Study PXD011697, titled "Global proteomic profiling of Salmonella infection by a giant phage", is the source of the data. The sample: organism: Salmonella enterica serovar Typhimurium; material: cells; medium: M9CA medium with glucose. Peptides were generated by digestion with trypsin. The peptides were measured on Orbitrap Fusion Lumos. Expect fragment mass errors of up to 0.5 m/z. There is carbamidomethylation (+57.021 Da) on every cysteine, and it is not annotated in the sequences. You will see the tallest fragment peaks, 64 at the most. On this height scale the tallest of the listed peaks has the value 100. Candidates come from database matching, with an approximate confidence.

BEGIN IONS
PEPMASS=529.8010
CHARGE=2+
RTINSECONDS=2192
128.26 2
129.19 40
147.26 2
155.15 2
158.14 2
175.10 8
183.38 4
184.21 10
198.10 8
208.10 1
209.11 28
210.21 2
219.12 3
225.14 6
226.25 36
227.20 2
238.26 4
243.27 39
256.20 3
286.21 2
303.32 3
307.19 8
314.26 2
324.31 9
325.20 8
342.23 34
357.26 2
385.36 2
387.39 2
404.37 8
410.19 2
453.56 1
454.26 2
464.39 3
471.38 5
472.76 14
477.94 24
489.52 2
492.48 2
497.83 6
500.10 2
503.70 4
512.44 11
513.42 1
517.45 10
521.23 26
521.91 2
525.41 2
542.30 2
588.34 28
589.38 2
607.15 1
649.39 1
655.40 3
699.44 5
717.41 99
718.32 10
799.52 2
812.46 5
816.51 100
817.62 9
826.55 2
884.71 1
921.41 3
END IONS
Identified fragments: 175.10 is y1, 303.32 is y2, 404.37 is y3, 517.45 is y4, 588.34 is y5, 717.41 is y6, 816.51 is y7, 472.76 is y8²⁺, 243.27 is b2, 342.23 is b3, 471.38 is b4, 542.30 is b5, 655.40 is b6, 387.39 is y3-NH3, 699.44 is y6-H2O, 225.14 is b2-H2O, 226.25 is b2-NH3, 324.31 is b3-H2O, 314.26 is a3, 589.38 is y5 13C, 718.32 is y6 13C, 817.62 is y7 13C
Rank 1: NKVEAITQR (prob. 0.99)
Modifications: none
Theoretical neutral mass: 1057.5880 Da
Error: -0.5 ppm
Bond coverage: 8 of 8
Residues the ladder does not order: none